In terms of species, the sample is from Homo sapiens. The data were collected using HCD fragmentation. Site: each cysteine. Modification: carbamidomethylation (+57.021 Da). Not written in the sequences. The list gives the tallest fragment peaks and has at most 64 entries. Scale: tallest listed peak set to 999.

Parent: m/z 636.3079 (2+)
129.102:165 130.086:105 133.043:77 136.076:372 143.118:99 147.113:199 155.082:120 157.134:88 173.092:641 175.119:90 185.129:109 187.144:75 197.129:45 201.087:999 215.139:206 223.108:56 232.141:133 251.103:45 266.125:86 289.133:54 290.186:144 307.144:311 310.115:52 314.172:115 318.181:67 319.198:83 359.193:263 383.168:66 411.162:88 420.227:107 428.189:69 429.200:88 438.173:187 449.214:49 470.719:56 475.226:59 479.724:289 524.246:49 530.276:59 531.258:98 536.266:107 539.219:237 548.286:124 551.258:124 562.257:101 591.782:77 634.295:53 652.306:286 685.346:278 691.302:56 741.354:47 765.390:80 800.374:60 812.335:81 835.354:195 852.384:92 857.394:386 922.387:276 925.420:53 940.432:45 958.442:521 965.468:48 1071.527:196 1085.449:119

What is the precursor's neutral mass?
1270.601 Da, which is the difference m/z − 1.00728 multiplied by 2.

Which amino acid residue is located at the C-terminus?
That is lysine (K).

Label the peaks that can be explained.
129.10: y1-H2O; 130.09: y1-NH3; 133.04: immonium C(cam); 147.11: y1; 173.09: a2; 187.14: internal LT-CO; 197.13: internal LT-H2O; 201.09: b2; 215.14: internal LT; 266.13: internal HQ; 289.13: y2-H2O; 307.14: y2; 310.12: internal GDH; 314.17: b3; 411.16: internal TGDH; 420.23: y3; 429.20: y7++; 438.17: internal GDHQ; 470.72: y8-H2O++; 479.72: y8++; 530.28: y4-H2O; 531.26: y4-NH3; 536.27: y9++; 548.29: y4; 591.78: y10-H2O++; 685.35: y5; 800.37: y6; 835.35: b8-NH3; 852.38: b8; 857.39: y7; 940.43: y8-H2O; 958.44: y8; 965.47: b9; 1071.53: y9

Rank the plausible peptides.
1. AELTGDHQLCK (99%)

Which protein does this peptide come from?
U5 small nuclear ribonucleoprotein 200 kDa helicase (SNRNP200, O75643), residues 567 to 577.

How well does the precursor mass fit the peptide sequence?
The error is +2.9 ppm, given a calculated m/z of 636.3061.